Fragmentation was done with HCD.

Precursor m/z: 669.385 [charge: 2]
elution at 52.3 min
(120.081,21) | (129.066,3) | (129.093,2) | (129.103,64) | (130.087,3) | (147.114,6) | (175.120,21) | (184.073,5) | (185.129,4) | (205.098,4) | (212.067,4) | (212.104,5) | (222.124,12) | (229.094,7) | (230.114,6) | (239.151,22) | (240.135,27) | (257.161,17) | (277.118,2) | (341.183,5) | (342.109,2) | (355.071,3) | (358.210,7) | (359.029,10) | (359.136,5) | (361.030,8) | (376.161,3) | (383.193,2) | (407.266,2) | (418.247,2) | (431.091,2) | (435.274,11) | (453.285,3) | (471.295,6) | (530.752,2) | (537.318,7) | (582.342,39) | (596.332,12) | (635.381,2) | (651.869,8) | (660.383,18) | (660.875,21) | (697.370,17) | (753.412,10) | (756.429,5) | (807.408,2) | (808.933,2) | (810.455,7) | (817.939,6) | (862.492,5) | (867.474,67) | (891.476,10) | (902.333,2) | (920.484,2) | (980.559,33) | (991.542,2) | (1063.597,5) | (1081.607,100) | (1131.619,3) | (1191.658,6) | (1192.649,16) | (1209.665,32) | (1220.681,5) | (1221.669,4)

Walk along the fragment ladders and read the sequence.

Since the precursor at m/z 669.385 has charge 2+, its neutral mass is 1336.755 Da.

y fragments, read from the C-terminus, starting with one water and one proton (19.018):
y1 175.120: +156.102 = R
y3 435.274: +260.154 = a gap, perhaps F + L/I
y4 582.342: +147.068 = F
y5 697.370: +115.028 = D
y6 810.455: +113.085 = L/I
y7 867.474: +57.019 = G
y8 980.559: +113.085 = L/I
y9 1081.607: +101.048 = T
y10 1209.665: +128.058 = Q
Step from the last y ion to MH+: 128.10 = K

Series: b; read from: N-terminus; start: a proton (1.007):
b2 257.161: +256.154 = a gap, perhaps K + Q
b3 358.210: +101.049 = T
b4 471.295: +113.085 = L/I
b? 756.429: +285.134 = a gap, perhaps E + R, or V + W

These singly charged ions give only part of the sequence: KQTLGLDF[260.154 Da]R. Mass does not tell L from I, so L stands for either.

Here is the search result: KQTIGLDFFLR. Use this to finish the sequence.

Gap 260.154 -> FL (260.152)
Calculated mass 1336.750 Da; observed 1336.755 Da.

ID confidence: confident, 99%
Annotation: 120.081 (Imm-F), 175.120 (y1), 212.104 (int QT-H2O), 230.114 (int QT), 239.151 (b2-H2O), 240.135 (b2-NH3), 257.161 (b2), 341.183 (b3-NH3), 358.210 (b3), 418.247 (y3-NH3), 435.274 (y3), 453.285 (b4-H2O), 471.295 (b4), 582.342 (y4), 596.332 (y10-H2O^2), 660.383 (precursor-H2O^2), 660.875 (precursor-NH3^2), 697.370 (y5), 756.429 (b7), 810.455 (y6), 867.474 (y7), 980.559 (y8), 1063.597 (y9-H2O), 1081.607 (y9), 1191.658 (y10-H2O), 1192.649 (y10-NH3), 1209.665 (y10)